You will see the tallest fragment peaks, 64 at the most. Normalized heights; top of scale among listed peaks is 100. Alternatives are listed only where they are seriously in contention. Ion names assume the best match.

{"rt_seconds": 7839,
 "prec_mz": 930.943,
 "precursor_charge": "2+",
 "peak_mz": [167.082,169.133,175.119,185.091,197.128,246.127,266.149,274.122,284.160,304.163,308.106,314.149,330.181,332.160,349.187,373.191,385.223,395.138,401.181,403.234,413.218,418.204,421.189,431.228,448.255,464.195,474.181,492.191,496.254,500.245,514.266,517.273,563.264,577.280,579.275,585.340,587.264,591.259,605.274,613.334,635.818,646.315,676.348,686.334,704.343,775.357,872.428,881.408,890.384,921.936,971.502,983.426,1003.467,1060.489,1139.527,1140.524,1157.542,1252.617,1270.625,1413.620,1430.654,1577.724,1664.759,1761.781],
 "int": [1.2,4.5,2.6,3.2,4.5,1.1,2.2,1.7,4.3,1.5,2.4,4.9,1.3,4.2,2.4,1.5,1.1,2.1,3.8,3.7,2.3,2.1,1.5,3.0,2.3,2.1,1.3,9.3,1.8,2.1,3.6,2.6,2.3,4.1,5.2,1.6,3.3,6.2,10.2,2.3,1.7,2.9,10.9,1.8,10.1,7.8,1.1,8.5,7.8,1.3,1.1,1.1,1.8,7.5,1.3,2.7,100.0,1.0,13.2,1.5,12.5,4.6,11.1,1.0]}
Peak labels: internal PS-H2O 167.08 | a2 169.13 | y1 175.12 | internal PS 185.09 | b2 197.13 | internal C(cam)L-CO 246.13 | b3-H2O 266.15 | internal C(cam)L 274.12 | b3 284.16 | y2 304.16 | internal FC(cam) 308.11 | internal PSF-H2O 314.15 | internal PSF 332.16 | internal SFC(cam) 395.14 | y3-NH3 401.18 | a4 403.23 | b4-H2O 413.22 | y3 418.20 | internal FC(cam)L 421.19 | b4 431.23 | internal PSFC(cam) 492.19 | y4-NH3 500.25 | y4 517.27 | a5 563.26 | y10²⁺ 579.28 | b5 591.26 | internal PSFC(cam)L 605.27 | y11²⁺ 635.82 | y5 646.32 | a6 676.35 | b6-H2O 686.33 | b6 704.34 | y6 775.36 | y15²⁺ 881.41 | y7 890.38 | precursor-H2O²⁺ 921.94 | b9 971.50 | y8 1003.47 | y9 1060.49 | y10-H2O 1139.53 | y10-NH3 1140.52 | y10 1157.54 | y11-H2O 1252.62 | y11 1270.63 | y12-NH3 1413.62 | y12 1430.65 | y13 1577.72 | y14 1664.76
Assignment: VPSFC(cam)LPGIDEEVNER
Posterior probability: 99%
PTMs: carbamidomethylation on C5
Elemental formula: C80H125N21O28S
Monoisotopic mass: 1859.8724 Da
Share of listed intensity explained: 90%
Bond coverage: 15 of 15
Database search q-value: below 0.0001
Species: Aquifex aeolicus

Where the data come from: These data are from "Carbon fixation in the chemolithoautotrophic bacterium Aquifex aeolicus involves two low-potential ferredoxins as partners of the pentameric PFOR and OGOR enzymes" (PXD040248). The biological source of the sample is Aquifex aeolicus. Sample details: strain: VF5; material: cells; medium: SME mineral medium with thiosulfate under H2/CO2; time: late exponential phase; extract: total protein extract (5% SDS), S-Trap digestion. Digestion was done with trypsin. Recorded with HCD fragmentation (instrument: Q Exactive).